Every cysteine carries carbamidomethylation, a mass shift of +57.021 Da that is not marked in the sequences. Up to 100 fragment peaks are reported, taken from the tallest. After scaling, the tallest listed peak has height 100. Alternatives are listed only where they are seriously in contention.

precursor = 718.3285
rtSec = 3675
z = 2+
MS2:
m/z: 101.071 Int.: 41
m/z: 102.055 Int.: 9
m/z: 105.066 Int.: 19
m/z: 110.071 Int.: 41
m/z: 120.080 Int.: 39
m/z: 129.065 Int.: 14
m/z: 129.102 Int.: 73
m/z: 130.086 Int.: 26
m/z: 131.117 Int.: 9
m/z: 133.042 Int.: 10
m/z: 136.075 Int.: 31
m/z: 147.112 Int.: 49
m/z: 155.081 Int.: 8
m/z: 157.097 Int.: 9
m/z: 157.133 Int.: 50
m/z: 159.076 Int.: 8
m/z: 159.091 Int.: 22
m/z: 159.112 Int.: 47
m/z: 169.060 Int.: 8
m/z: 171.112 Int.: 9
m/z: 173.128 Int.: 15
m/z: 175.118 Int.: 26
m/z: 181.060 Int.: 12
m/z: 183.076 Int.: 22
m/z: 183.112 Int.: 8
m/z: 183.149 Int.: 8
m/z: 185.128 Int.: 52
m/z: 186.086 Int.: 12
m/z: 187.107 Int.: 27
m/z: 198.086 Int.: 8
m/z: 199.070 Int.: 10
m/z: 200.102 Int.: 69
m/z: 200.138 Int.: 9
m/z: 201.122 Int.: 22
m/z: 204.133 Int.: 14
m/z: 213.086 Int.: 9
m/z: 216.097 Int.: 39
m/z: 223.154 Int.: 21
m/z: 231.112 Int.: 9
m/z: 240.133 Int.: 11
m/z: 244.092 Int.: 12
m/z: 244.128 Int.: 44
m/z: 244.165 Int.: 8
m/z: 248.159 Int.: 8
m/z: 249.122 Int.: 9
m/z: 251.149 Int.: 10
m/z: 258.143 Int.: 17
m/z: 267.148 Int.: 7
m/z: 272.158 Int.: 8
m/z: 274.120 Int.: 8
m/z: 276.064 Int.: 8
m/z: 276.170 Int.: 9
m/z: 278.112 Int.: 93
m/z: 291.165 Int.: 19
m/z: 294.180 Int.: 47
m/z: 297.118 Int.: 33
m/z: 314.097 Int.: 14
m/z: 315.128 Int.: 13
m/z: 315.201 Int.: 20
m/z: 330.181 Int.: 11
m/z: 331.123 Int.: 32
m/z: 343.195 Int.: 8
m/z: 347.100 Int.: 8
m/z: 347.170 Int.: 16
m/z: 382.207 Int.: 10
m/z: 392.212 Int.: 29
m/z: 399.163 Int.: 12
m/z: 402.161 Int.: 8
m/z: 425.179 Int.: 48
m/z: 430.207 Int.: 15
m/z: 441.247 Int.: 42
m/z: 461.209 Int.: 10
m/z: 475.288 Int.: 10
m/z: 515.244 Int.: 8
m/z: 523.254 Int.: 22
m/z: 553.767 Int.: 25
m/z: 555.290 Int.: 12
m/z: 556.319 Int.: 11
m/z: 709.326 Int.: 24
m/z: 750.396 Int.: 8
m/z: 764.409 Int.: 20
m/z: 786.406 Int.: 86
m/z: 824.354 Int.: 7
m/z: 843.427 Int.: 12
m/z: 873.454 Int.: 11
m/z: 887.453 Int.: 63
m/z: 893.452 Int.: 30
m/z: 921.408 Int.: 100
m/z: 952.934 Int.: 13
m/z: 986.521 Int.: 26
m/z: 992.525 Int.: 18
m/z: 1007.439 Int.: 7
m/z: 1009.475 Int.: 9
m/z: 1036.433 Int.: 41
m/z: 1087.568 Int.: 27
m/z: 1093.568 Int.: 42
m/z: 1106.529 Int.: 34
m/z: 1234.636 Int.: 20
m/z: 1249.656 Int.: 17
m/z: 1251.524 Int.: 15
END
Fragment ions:
mz,ion
147.112,y1+ +K
204.133,y2+ +G
291.165,y3+ +S
392.212,y4+ +T
523.254,y5+ +M
709.326,y6+ +W
824.354,y7+ +D
921.408,y8+ +P
461.209,y8++
1036.433,y9+ +D
1251.524,y11+ +SQ
185.128,b2+ +LA
272.158,b3+ +S
515.244,b5+ +QD
129.102,y1-H2O+
130.086,y1-NH3+
187.107,y2-NH3+
382.207,b4-H2O+
157.133,a2+
244.165,a3+
331.123,int. SQD
399.163,int. PDW
402.161,int. ASQD
101.071,imm Q
159.091,imm W
Interpretation: LASQDPDWMTSGK
Match probability: 99%
Mods: none
Molecular formula: C61H94N16O22S
Monoisotopic mass: 1434.6449 Da
Precursor mass error: -1.7 ppm
Cleavages seen: 11 of 12
Probable co-eluting peptide: AQFTVTPGSEQIR, charge 2, m/z 717.37; its peaks: y1+ 175.118, b2+ 200.102, b3+ 347.170, y7+ 786.406, y8+ 887.453, y9+ 986.521, y10+ 1087.568, y11+ 1234.636

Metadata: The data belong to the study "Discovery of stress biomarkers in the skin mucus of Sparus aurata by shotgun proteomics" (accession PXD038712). organism=Sparus aurata. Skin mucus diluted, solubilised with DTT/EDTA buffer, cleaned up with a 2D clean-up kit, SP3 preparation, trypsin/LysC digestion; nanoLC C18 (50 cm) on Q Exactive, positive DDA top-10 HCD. Conditions of this sample: material: skin mucus; treatment: hypoxia. Digestion of the proteins employed trypsin. Data acquired on Q Exactive.